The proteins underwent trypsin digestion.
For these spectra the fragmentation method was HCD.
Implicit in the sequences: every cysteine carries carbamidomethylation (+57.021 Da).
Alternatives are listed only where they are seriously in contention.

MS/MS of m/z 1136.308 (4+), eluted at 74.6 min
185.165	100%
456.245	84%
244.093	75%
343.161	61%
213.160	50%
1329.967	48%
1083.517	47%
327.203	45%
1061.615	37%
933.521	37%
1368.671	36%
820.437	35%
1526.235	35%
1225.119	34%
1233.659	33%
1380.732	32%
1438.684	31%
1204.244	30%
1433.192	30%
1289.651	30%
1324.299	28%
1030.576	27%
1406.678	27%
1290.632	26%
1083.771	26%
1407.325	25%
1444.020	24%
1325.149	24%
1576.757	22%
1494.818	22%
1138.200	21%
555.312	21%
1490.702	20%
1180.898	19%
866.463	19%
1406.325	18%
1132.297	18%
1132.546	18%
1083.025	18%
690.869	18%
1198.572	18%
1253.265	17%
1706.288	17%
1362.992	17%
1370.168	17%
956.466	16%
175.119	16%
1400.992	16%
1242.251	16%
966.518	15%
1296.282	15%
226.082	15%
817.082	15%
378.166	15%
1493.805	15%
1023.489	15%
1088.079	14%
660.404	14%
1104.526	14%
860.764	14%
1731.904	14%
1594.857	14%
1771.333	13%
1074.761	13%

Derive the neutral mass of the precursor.
Applying (m/z − 1.00728) × 4 yields 4541.203 Da.

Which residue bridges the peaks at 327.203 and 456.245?
They sit 129.042 apart, and that matches glutamate (E) (residue mass 129.043).

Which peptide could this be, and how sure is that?
LVNEVTEFAKTCVADESAENCDKSLHTLFGDKLCTVATLR (firm, 99%)

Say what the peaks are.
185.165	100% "a2"
456.245	84% "b4"
244.093	75% "NE internal"
343.161	61% "VNE internal"
213.160	50% "b2"
1329.967	48% "y35(3+)"
1083.517	47% "?"
327.203	45% "b3"
1061.615	37% "y9"
933.521	37% "y8"
1368.671	36% "y24(2+)"
820.437	35% "y7"
1526.235	35% "y27(2+)"
1225.119	34% "y21(2+)"
1233.659	33% "y11"
1380.732	32% "y12"
1438.684	31% "?"
1204.244	30% "y32(3+)"
1433.192	30% "y25(2+)"
1289.651	30% "y22(2+)"
1324.299	28% "?"
1030.576	27% "y18(2+)"
1406.678	27% "?"
1290.632	26% "?"
1083.771	26% "?"
1407.325	25% "?"
1444.020	24% "y38(3+)"
1325.149	24% "y23(2+)"
1576.757	22% "?"
1494.818	22% "y13 isotope"
1138.200	21% "?"
555.312	21% "b5"
1490.702	20% "y26(2+)"
1180.898	19% "?"
866.463	19% "y15(2+)"
1406.325	18% "?"
1132.297	18% "?"
1132.546	18% "?"
1083.025	18% "?"
690.869	18% "y12(2+)"
1198.572	18% "?"
1253.265	17% "y33(3+)"
1706.288	17% "y30(2+)"
1362.992	17% "y36(3+)"
1370.168	17% "?"
956.466	16% "?"
175.119	16% "y1"
1400.992	16% "?"
1242.251	16% "?"
966.518	15% "y17(2+)"
1296.282	15% "y34(3+)"
226.082	15% "NE-H2O internal"
817.082	15% "y21(3+)"
378.166	15% "TEF internal"
1493.805	15% "y13"
1023.489	15% "?"
1088.079	14% "y19(2+)"
660.404	14% "y6"
1104.526	14% "b20(2+)"
860.764	14% "?"
1731.904	14% "y15"
1594.857	14% "y14"
1771.333	13% "?"
1074.761	13% "?"

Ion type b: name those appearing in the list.
b2, b3, b4, b5 and b20.

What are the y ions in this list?
y1, y6, y7, y8, y9, y11, y12, y13, y14, y15, y17, y18, y19, y21, y22, y23, y24, y25, y26, y27, y30, y32, y33, y34, y35, y36 and y38.

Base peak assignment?
Assignment for m/z 185.165: a2, i.e. the first 2 residues (LV), charge 1+, minus CO.

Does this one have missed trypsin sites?
Yes, 3: after K10, K23 and K32.